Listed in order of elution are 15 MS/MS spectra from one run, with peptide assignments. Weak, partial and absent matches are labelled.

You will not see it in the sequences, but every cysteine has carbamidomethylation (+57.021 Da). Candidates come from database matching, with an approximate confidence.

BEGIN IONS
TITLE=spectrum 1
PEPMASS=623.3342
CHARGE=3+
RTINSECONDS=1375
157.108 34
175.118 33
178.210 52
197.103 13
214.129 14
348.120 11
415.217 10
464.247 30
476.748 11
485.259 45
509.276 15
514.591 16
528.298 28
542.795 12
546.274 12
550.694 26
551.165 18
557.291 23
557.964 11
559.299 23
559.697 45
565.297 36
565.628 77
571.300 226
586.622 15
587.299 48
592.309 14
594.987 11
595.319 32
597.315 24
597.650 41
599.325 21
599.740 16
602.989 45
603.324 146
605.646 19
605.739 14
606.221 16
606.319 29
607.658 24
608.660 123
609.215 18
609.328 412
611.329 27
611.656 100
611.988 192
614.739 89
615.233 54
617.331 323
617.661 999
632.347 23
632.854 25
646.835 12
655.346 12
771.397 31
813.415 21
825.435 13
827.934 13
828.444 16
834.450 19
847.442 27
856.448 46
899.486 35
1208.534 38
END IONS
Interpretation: GRNQNSRRPSRPTWR
Estimated confidence: 90%
Also possible: none in contention
Chemical formula: C76H126N34O22 | Cleavages seen: 5 of 14 | Precursor neutral mass: 1866.981 Da
Interpreted peaks: y1-H2O = 157.11, y1 = 175.12, b2-NH3 = 197.10, b2 = 214.13, b8-NH3^2+ = 476.75, b8^2+ = 485.26, y8^2+ = 528.30, y4 = 559.30, prec-H2O^3+ = 617.33, prec-NH3^3+ = 617.66, b11-NH3^2+ = 646.84, b11^2+ = 655.35, b7 = 813.42, y13^2+ = 827.93, b14^2+ = 847.44, y7 = 899.49

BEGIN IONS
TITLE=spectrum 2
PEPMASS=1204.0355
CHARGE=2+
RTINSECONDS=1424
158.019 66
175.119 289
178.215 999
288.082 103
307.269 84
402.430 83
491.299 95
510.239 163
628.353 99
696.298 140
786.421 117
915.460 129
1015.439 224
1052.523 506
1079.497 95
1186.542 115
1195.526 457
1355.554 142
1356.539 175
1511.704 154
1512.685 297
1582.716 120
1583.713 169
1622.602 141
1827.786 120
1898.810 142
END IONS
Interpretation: SYKMADEAGSEADHEGTHSTKR
Estimated confidence: 90%
Also possible: none in contention
Chemical formula: C97H151N31O39S | Cleavages seen: 10 of 21 | Precursor neutral mass: 2406.056 Da
Interpreted peaks: y1 = 175.12, y4 = 491.30, b4 = 510.24, y5 = 628.35, b6 = 696.30, y7 = 786.42, y8 = 915.46, y9 = 1052.52, prec-NH3^2+ = 1195.53, b13 = 1355.55, y14 = 1511.70, y15 = 1582.72, y15 iso1 = 1583.71

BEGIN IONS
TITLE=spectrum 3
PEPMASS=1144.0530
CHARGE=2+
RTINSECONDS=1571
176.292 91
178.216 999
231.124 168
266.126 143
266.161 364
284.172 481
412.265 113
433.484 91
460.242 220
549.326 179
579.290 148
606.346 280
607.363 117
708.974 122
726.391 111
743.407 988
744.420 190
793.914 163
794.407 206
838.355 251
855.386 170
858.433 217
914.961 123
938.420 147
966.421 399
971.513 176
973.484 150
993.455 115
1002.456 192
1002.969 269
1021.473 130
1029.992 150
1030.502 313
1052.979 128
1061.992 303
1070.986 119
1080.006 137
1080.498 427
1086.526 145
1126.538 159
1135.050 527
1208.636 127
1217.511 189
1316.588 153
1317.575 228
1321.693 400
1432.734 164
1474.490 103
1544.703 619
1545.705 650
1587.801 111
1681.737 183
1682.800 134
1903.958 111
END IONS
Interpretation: LDDDLEHQGGHVLDHGHKHK
Estimated confidence: 99%
Also possible: none in contention
Chemical formula: C97H147N33O32 | Cleavages seen: 14 of 19 | Protein match: Cystatin kininogen-type domain-containing protein (KNG1, G7MK69) | Precursor neutral mass: 2286.091 Da
Interpreted peaks: int HQ = 266.13, y2-H2O = 266.16, y2 = 284.17, y3 = 412.27, int HGHK = 460.24, y4 = 549.33, y5 = 606.35, y6-NH3 = 726.39, y6 = 743.41, y14^2+ = 793.91, b7 = 838.36, y7 = 858.43, y16^2+ = 914.96, b17^2+ = 938.42, b8 = 966.42, y8 = 971.51, b18-H2O^2+ = 993.46, b18^2+ = 1002.46, y18-NH3^2+ = 1021.47, y18^2+ = 1029.99, y18^2+ iso1 = 1030.50, b19-H2O^2+ = 1061.99, b19^2+ = 1070.99, prec-H2O^2+ = 1135.05, b11 = 1217.51, b12 = 1316.59, y12 = 1321.69, y13-NH3 = 1432.73, b14 = 1544.70, b14 iso1 = 1545.71, b15 = 1681.74

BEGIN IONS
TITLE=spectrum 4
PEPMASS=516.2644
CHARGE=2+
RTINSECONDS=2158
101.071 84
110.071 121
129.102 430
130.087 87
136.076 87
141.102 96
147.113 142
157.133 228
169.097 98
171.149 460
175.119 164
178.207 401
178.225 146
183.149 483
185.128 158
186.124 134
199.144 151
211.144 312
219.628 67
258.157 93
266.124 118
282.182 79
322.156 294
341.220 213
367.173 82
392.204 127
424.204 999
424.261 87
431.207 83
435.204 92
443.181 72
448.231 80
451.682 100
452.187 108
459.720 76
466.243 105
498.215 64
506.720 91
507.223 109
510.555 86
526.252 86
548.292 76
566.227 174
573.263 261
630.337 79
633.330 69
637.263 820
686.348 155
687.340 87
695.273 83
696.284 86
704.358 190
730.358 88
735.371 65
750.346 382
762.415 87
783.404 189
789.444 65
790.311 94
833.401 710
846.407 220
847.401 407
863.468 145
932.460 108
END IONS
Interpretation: LAPLAEDM[+15.9949]R
Estimated confidence: 99%
Also possible: none in contention
Chemical formula: C43H74N12O15S | Cleavages seen: 7 of 8 | Precursor neutral mass: 1030.514 Da
Interpreted peaks: a2 = 157.13, y1 = 175.12, b2 = 185.13, y2-CH4SO = 258.16, b3 = 282.18, y2 = 322.16, y7-CH4SO^2+ = 392.20, y7^2+ = 424.20, y8^2+ = 459.72, int PLAED = 526.25, y4 = 566.23, y5-CH4SO = 573.26, y5 = 637.26, y6-CH4SO = 686.35, y6 = 750.35, y7-CH4SO = 783.40, y7 = 847.40

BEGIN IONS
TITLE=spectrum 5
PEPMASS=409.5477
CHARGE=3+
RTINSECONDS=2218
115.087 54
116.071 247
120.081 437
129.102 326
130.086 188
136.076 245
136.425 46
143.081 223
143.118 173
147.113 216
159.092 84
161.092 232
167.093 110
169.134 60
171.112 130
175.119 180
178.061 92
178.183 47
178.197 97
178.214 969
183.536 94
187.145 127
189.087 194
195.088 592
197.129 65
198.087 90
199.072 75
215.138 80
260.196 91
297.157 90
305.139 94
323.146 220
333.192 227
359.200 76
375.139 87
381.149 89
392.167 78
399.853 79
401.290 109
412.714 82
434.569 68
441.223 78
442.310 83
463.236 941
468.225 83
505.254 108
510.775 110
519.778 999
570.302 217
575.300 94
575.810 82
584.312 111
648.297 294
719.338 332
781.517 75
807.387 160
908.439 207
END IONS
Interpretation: STITYRSWGR
Estimated confidence: 99%
Also possible: none in contention
Chemical formula: C54H83N17O16 | Cleavages seen: 6 of 9 | Precursor neutral mass: 1225.621 Da
Interpreted peaks: immonium Y = 136.08, immonium W = 159.09, a2 = 161.09, y1 = 175.12, b2 = 189.09, y6^2+ = 412.71, y7^2+ = 463.24, y4 = 505.25, y8-H2O^2+ = 510.78, y8^2+ = 519.78, y9^2+ = 570.30, y6-NH3 = 807.39, y7-NH3 = 908.44

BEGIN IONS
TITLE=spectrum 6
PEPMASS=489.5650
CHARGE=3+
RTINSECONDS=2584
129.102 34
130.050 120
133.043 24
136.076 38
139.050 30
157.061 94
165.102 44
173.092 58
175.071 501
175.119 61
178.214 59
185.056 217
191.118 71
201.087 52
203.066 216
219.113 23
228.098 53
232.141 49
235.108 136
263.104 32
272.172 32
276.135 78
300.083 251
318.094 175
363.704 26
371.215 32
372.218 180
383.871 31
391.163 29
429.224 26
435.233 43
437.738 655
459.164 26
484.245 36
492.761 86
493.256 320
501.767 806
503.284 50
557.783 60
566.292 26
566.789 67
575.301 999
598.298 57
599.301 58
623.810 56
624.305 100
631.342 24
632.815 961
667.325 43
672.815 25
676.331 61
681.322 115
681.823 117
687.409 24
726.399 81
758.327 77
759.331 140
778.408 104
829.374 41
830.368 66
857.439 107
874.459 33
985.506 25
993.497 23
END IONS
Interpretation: DSDFQMNQLRGR
Estimated confidence: 99%
Also possible: none in contention
Chemical formula: C59H95N21O21S | Cleavages seen: 8 of 11 | Precursor neutral mass: 1465.673 Da
Interpreted peaks: a2 = 175.07, y1 = 175.12, b2-H2O = 185.06, b2 = 203.07, y2 = 232.14, int DF-CO = 235.11, int DF = 263.10, int FQ = 276.14, b3-H2O = 300.08, b3 = 318.09, y6-NH3^2+ = 363.70, y3-NH3 = 371.22, y6^2+ = 372.22, y9^3+ = 383.87, int DFQ = 391.16, y7-NH3^2+ = 429.22, y7^2+ = 437.74, y8-NH3^2+ = 493.26, y8^2+ = 501.77, y9-NH3^2+ = 566.79, y9^2+ = 575.30, y10-H2O^2+ = 623.81, y10-NH3^2+ = 624.31, y10^2+ = 632.82, y11-H2O^2+ = 667.33, y11^2+ = 676.33, y6-NH3 = 726.40, y7-NH3 = 857.44, y8-NH3 = 985.51

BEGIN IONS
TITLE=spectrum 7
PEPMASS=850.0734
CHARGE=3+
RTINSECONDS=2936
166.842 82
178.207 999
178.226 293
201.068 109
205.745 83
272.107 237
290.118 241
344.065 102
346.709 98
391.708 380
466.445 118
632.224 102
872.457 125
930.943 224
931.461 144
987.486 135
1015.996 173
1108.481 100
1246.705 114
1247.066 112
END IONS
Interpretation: MSAVEGICTSESPVIDHQGTKSSK
Estimated confidence: 60%
Also possible: none in contention
Precursor neutral mass: 2547.198 Da
Interpreted peaks: b2-H2O = 201.07, b3-H2O = 272.11, b3 = 290.12, y8 = 872.46, y17^2+ = 930.94, y9 = 987.49, y19^2+ = 1016.00

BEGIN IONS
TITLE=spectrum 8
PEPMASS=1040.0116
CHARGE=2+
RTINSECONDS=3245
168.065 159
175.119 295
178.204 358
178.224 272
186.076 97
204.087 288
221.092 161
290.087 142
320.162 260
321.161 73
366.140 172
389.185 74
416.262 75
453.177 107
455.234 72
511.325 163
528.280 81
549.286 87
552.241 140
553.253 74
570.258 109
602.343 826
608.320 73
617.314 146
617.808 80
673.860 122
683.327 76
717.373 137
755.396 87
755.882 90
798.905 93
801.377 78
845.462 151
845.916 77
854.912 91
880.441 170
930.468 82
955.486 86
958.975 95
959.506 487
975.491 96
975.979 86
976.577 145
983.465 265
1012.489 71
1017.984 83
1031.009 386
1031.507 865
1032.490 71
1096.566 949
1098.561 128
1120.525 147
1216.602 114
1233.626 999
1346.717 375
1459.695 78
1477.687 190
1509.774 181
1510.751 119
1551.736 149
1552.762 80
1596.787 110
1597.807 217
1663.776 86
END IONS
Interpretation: YGVYSYIHHNKDWIQR
Estimated confidence: 99%
Also possible: none in contention
Chemical formula: C97H135N27O25 | Cleavages seen: 13 of 15 | Protein match: Mannan-binding lectin serine protease 1 (MASP1, A0A5F8A9D1) | Precursor neutral mass: 2078.009 Da
Interpreted peaks: y1 = 175.12, b2 = 221.09, b3 = 320.16, y3 = 416.26, b5-H2O = 552.24, b5 = 570.26, y4 = 602.34, y9^2+ = 617.31, y10^2+ = 673.86, y5 = 717.37, y11^2+ = 755.40, y12^2+ = 798.91, y6 = 845.46, y13^2+ = 880.44, y7 = 959.51, b8 = 983.47, prec-H2O^2+ = 1031.01, prec-NH3^2+ = 1031.51, y8 = 1096.57, b9 = 1120.53, y9-NH3 = 1216.60, y9 = 1233.63, y10 = 1346.72, b12-H2O = 1459.70, b12 = 1477.69, y11 = 1509.77, y12 = 1596.79, b13 = 1663.78

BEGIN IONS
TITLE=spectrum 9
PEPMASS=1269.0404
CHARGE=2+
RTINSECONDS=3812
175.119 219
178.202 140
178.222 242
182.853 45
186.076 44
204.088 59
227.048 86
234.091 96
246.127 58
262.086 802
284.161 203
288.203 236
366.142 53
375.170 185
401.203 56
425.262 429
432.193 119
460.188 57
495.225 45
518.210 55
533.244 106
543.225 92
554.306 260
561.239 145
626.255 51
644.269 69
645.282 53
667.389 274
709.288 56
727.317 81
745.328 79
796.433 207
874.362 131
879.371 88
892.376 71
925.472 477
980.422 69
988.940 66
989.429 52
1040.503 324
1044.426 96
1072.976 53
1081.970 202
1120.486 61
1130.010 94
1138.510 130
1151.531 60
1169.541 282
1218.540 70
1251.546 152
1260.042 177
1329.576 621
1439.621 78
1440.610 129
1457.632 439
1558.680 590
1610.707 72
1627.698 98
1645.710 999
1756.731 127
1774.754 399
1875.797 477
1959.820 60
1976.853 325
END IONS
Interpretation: TCIGETTESTQCEDEELEHLR
Estimated confidence: 99%
Also possible: none in contention
Chemical formula: C100H161N29O44S2 | Cleavages seen: 19 of 20 | Precursor neutral mass: 2536.066 Da
Interpreted peaks: y1 = 175.12, a2 = 234.09, b2 = 262.09, y2 = 288.20, b3 = 375.17, int IGET = 401.20, y3 = 425.26, b4 = 432.19, int CIGE = 460.19, b5-H2O = 543.23, y4 = 554.31, b5 = 561.24, b6-H2O = 644.27, y5 = 667.39, b7-H2O = 745.33, y6 = 796.43, b8-H2O = 874.36, y14-NH3^2+ = 879.37, b8 = 892.38, y7 = 925.47, y16-NH3^2+ = 980.42, y16^2+ = 988.94, y8 = 1040.50, y18^2+ = 1081.97, y19^2+ = 1138.51, y9-H2O = 1151.53, y9 = 1169.54, prec-H2O^2+ = 1260.04, y10 = 1329.58, y11-H2O = 1439.62, y11-NH3 = 1440.61, y11 = 1457.63, y12 = 1558.68, y13-H2O = 1627.70, y13 = 1645.71, y14-H2O = 1756.73, y14 = 1774.75, y15 = 1875.80, y16-NH3 = 1959.82, y16 = 1976.85

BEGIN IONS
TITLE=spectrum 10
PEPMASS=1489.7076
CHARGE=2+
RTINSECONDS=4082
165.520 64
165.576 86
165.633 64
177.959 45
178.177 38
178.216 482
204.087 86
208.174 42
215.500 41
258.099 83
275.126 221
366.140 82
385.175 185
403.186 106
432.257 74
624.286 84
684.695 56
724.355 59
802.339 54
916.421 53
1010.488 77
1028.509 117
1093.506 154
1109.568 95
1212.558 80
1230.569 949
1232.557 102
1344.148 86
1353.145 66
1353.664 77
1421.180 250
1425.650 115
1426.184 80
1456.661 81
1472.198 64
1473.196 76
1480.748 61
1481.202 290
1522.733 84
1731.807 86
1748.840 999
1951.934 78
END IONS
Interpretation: HHQGPMNLLSDPEQGVEVTGQYEREK
Estimated confidence: 90%
Also possible: none in contention
Chemical formula: C126H196N38O44S | Cleavages seen: 11 of 25 | Precursor neutral mass: 2977.401 Da
Interpreted peaks: b2 = 275.13, b3-H2O = 385.18, b3 = 403.19, y3 = 432.26, y5 = 724.36, b7 = 802.34, y8 = 1010.49, b9 = 1028.51, y9 = 1109.57, b11-H2O = 1212.56, b11 = 1230.57, y24-NH3^2+ = 1344.15, y25^2+ = 1421.18, b13 = 1456.66, prec-NH3^2+ = 1481.20, y13 = 1522.73, y15-NH3 = 1731.81, y15 = 1748.84

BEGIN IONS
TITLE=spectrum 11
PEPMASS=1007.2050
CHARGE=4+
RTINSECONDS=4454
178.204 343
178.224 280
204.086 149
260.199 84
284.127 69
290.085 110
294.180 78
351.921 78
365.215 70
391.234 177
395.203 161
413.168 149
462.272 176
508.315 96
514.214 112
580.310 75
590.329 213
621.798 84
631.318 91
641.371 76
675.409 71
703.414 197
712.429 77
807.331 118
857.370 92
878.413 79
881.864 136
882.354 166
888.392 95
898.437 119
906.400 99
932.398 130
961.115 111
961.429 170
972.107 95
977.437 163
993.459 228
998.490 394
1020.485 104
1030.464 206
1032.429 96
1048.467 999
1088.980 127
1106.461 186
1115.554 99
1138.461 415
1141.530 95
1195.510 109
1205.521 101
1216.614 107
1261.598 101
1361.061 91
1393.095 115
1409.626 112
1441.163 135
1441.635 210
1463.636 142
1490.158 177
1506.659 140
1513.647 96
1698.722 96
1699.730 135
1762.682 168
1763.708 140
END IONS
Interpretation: KCSGTEGSVAAPPPVAQLPDAETPSEEDCM[+15.9949]FGNGKGYR
Estimated confidence: 90%
Also possible: none in contention
Chemical formula: C168H261N47O62S3 | Cleavages seen: 14 of 37 | Protein match: Plasminogen (PLG, P12545) | Precursor neutral mass: 4024.791 Da
Interpreted peaks: int PDA = 284.13, int PPV = 294.18, int PPPV = 391.23, y3 = 395.20, int PDAE = 413.17, int PPPVA = 462.27, int PDAET = 514.21, y5 = 580.31, int PPPVAQ = 590.33, b13^2+ = 621.80, b8 = 807.33, y15^2+ = 881.86, b9-H2O = 888.39, y8 = 898.44, b9 = 906.40, y16^2+ = 932.40, y26^3+ = 961.12, b10 = 977.44, y27^3+ = 993.46, a11 = 1020.49, b11-H2O = 1030.46, y18^2+ = 1032.43, b11 = 1048.47, y20-CH4SO^2+ = 1106.46, y20^2+ = 1138.46, y10-CH4SO = 1141.53, y10 = 1205.52, y26^2+ = 1441.16, y15-CH4SO = 1698.72, y15-CH4SO iso1 = 1699.73, y15 = 1762.68

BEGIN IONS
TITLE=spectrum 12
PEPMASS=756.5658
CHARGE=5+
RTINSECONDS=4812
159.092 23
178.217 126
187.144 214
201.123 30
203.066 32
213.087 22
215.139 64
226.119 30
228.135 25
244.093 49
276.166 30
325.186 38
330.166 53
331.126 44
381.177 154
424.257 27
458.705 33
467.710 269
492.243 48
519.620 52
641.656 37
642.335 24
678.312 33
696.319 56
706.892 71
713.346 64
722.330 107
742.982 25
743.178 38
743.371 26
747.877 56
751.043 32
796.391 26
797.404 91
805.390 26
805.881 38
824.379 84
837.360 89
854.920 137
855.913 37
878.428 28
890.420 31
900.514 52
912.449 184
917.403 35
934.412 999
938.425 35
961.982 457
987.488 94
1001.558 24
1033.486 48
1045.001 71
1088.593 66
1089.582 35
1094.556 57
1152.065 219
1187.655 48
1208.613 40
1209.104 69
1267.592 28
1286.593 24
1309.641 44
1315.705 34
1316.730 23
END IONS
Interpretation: TLDPERLGQEGVQREDVPPADLSDQVPDTESETR
Estimated confidence: 90%
Also possible: none in contention
Chemical formula: C156H252N46O63 | Cleavages seen: 14 of 33 | Precursor neutral mass: 3777.793 Da
Interpreted peaks: a2 = 187.14, int LS = 201.12, int SD = 203.07, int DP = 213.09, b2 = 215.14, int VQ = 228.14, int DQ = 244.09, y2 = 276.17, int QVP = 325.19, b3 = 330.17, int SDQ = 331.13, int PPAD = 381.18, y8-H2O^2+ = 458.71, y8^2+ = 467.71, y4 = 492.24, b17^3+ = 641.66, y6 = 722.33, y7 = 837.36, b16^2+ = 912.45, y8 = 934.41, b17^2+ = 961.98, y9 = 1033.49, b20^2+ = 1094.56, b21^2+ = 1152.07, b22^2+ = 1208.61, b22^2+ iso1 = 1209.10, b24^2+ = 1309.64

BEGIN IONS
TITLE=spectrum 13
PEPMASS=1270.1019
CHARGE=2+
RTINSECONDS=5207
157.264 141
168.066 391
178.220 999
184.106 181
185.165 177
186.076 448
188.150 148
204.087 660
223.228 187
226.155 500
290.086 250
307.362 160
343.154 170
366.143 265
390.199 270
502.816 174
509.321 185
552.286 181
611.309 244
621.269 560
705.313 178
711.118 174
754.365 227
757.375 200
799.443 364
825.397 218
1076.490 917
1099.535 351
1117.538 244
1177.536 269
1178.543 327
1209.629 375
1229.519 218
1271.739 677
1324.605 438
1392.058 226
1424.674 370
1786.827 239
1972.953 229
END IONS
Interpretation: VENPKADAGAYVFTPNMICAGGEK
Estimated confidence: 90%
Also possible: none in contention
Chemical formula: C110H171N29O36S2 | Cleavages seen: 5 of 23 | Precursor neutral mass: 2538.189 Da
Interpreted peaks: y4 = 390.20, y6 = 621.27, y10 = 1076.49, y11 = 1177.54, y11 iso1 = 1178.54, y12 = 1324.61

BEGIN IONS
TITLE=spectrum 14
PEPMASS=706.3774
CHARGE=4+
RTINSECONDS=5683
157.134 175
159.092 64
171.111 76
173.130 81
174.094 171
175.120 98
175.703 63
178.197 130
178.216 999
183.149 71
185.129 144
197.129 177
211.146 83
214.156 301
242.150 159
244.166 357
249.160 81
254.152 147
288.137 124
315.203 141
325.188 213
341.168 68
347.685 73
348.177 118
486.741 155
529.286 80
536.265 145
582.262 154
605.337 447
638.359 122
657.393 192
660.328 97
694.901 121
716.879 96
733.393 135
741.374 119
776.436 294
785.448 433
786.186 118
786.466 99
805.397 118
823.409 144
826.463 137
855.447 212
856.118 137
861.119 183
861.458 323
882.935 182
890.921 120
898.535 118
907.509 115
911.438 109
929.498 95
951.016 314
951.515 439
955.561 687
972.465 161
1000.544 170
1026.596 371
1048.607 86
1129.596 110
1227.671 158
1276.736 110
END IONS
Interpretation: QLPGGQNQVSYVYLEVVSKHFSKSK
Estimated confidence: 90%
Also possible: none in contention
Chemical formula: C128H200N34O38 | Cleavages seen: 8 of 24 | Protein match: Complement C5 (C5, F7GHV1) | Precursor neutral mass: 2821.480 Da
Interpreted peaks: a2 = 214.16, b2 = 242.15, int VSK = 315.20, int LPGG = 325.19, int PGGQNQ = 582.26, y15^3+ = 605.34, y11^2+ = 638.36, y12^2+ = 694.90, y6 = 733.39, y13^2+ = 776.44, b8-H2O = 805.40, b8 = 823.41, y23^3+ = 861.12, y23^3+ iso1 = 861.46, y15^2+ = 907.51, y16^2+ = 951.02, y16^2+ iso1 = 951.52, y17^2+ = 1000.54

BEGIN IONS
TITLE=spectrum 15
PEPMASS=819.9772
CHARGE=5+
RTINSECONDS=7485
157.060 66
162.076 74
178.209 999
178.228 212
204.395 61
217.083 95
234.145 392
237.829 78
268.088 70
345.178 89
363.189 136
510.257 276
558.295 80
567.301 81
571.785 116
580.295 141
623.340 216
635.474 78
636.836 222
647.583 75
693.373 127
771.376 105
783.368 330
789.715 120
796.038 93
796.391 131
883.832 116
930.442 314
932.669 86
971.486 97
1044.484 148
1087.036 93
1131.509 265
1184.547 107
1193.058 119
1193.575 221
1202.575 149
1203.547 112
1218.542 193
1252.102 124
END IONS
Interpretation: KDKADCVQTLLLDQQHMFGSSVTDCSSNFCLFESK
Estimated confidence: 90%
Also possible: none in contention
Chemical formula: C173H271N47O60S4 | Cleavages seen: 13 of 34 | Protein match: Serotransferrin (TF, A0A5K1UJL3) | Precursor neutral mass: 4094.850 Da
Interpreted peaks: int TD = 217.08, y2 = 234.15, y3-H2O = 345.18, y3 = 363.19, y4 = 510.26, b5 = 558.30, b10-NH3^2+ = 571.79, b10^2+ = 580.30, y5 = 623.34, b11^2+ = 636.84, b12^2+ = 693.37, y6 = 783.37, y7 = 930.44, y8 = 1044.48, y9 = 1131.51, b21-H2O^2+ = 1193.06, b21-NH3^2+ = 1193.58, y10 = 1218.54

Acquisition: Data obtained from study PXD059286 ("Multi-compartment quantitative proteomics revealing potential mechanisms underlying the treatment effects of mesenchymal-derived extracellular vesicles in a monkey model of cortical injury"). Material from Macaca mulatta was analysed. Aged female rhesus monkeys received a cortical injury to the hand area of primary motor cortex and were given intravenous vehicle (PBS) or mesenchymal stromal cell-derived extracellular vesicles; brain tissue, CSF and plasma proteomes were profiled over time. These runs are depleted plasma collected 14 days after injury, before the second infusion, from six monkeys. Recorded for this sample: material: depleted plasma; health: cortical injury of primary motor cortex; time: 14 days after injury (before second infusion). Cleaved with trypsin. Precursors were fragmented using HCD; instrument: Orbitrap Fusion Lumos.